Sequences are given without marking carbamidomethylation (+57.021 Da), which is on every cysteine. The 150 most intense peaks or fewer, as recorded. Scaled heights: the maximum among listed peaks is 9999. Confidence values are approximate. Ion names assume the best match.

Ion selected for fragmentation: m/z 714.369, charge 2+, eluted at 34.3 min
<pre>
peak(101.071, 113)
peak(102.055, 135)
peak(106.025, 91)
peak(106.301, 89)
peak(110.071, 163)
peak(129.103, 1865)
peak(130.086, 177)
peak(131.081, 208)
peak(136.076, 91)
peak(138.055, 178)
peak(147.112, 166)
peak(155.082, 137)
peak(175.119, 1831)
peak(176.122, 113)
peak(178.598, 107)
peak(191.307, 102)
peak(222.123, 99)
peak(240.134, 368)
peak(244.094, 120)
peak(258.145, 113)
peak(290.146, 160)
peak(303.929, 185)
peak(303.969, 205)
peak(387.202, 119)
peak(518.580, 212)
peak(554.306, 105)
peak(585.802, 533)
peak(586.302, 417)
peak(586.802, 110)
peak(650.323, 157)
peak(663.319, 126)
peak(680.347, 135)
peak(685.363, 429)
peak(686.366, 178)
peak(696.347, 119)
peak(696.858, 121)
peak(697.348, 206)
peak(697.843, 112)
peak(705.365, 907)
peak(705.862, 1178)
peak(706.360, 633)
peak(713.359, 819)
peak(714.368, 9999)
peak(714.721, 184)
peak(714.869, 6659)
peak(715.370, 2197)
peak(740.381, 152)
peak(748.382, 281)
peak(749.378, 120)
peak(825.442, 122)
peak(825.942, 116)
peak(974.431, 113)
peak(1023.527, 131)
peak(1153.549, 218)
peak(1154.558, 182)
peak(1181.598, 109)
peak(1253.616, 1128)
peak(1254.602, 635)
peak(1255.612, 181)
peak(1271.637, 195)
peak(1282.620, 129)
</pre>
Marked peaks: 175.119 -> y1 +R | 290.146 -> y2 +D | 680.347 -> y5 +FSR | 1023.527 -> y8 +TLE | 585.802 -> y9++ +F | 650.323 -> y10++ +E | 258.145 -> b2 +KE | 748.382 -> b6 | 1253.616 -> b10 | 663.319 -> y5-NH3 | 240.134 -> b2-H2O | 387.202 -> b3-H2O | 705.365 -> prec-H2O++ | 714.368 -> prec++ | 102.055 -> imm E | 176.122 -> y1 isotope | 586.302 -> y9++ isotope | 586.802 -> y9++ 2nd isotope | 705.862 -> prec-H2O++ isotope | 706.360 -> prec-H2O++ 2nd isotope | 714.869 -> prec++ isotope | 715.370 -> prec++ 2nd isotope
Plausible peptides:
#1 KEFTLEFSRDR | confident, 99%
Formula: C63H98N18O20
Theoretical neutral mass: 1426.7205 Da
Intensity explained: 76%
Cleavages seen: 6 of 10
Observed mass: 1426.723 Da
Order not shown by the fragments: T4-E6, F7-R9

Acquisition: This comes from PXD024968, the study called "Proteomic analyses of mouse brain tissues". Sample: Mus musculus. Proteins were cut into peptides with trypsin. Spectra were recorded on Q Exactive HF using HCD fragmentation.